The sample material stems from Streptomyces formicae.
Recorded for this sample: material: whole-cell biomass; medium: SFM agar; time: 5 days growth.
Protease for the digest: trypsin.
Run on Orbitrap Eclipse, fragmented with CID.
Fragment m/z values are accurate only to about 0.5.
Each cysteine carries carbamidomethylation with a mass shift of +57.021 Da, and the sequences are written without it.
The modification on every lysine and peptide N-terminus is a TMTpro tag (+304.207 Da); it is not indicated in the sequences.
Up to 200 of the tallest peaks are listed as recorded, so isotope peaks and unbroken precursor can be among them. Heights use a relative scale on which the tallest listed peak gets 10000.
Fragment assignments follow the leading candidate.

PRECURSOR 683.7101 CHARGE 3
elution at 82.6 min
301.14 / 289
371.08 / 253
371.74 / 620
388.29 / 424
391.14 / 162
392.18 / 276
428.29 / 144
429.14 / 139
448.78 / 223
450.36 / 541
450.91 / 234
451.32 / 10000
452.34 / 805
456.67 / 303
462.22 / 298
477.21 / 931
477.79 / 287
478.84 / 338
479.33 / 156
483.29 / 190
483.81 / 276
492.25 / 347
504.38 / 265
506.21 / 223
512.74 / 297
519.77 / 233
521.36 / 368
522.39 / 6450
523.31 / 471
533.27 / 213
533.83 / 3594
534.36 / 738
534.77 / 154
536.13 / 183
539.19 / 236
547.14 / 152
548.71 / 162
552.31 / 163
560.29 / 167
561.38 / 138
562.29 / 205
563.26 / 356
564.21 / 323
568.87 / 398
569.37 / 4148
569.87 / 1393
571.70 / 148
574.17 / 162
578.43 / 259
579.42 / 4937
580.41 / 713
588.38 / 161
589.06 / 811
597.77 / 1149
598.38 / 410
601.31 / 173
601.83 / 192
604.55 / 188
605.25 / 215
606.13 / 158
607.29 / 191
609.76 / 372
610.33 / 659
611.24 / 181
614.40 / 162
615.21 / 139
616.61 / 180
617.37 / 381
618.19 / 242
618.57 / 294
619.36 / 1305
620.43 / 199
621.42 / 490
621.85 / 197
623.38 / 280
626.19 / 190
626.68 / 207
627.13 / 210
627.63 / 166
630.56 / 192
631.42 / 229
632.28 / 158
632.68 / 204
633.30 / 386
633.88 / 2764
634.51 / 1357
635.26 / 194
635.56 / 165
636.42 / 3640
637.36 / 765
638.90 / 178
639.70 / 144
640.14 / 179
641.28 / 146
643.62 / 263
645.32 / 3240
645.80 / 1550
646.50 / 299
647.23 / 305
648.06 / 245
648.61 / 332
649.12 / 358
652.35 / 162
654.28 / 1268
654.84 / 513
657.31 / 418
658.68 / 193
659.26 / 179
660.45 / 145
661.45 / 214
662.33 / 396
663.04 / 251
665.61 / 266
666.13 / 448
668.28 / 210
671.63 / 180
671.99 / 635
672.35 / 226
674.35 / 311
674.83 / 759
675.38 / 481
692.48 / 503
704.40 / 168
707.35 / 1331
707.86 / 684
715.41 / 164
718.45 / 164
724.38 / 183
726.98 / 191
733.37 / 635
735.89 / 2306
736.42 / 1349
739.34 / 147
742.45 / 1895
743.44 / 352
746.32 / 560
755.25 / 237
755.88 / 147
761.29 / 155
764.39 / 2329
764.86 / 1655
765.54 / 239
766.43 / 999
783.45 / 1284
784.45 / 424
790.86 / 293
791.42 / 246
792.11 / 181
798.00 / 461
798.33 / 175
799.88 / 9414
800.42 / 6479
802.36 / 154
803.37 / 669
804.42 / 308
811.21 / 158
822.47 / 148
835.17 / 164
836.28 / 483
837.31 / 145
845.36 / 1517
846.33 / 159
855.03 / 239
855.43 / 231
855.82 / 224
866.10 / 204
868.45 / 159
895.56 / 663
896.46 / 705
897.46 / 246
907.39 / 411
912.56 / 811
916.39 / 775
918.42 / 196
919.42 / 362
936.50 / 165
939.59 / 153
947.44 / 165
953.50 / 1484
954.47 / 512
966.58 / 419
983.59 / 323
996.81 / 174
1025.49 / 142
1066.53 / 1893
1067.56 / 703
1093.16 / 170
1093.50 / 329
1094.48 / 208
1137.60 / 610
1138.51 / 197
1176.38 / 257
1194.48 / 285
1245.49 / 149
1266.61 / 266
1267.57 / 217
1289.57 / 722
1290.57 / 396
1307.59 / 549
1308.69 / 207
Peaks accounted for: y1 = 451.32, y2 = 522.39, y3 = 636.42, y4 = 783.45, y5 = 912.56, y6 = 983.59, b2 = 533.27, b3 = 662.33, b4 = 733.37, b5 = 896.46, b6 = 953.50, b6++ = 477.21, b7 = 1066.53, b7++ = 533.83, b8 = 1137.60, b8++ = 569.37, b9 = 1266.61, b9++ = 633.88, b10++ = 707.35, b11++ = 764.39, b12++ = 799.88, y3-NH3 = 619.36, y4-NH3 = 766.43, y1 13C = 452.34, y2 13C = 523.31, y3-NH3 13C = 620.43, y3 13C = 637.36, y4 13C = 784.45, b5 13C = 897.46, b6 13C = 954.47, b7 13C = 1067.56, b8 13C = 1138.51, b9 13C = 1267.57
Candidate: DIEAYGIAEFNAK
ID confidence: high
Alternative assignments: none
Modifications: only the fixed ones; Calculated mass: 2048.1076 Da; Precursor mass error: +0.4 ppm; Intensity explained: 45%; Bond coverage: 11 of 12; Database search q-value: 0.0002; Observed mass: 2048.108 Da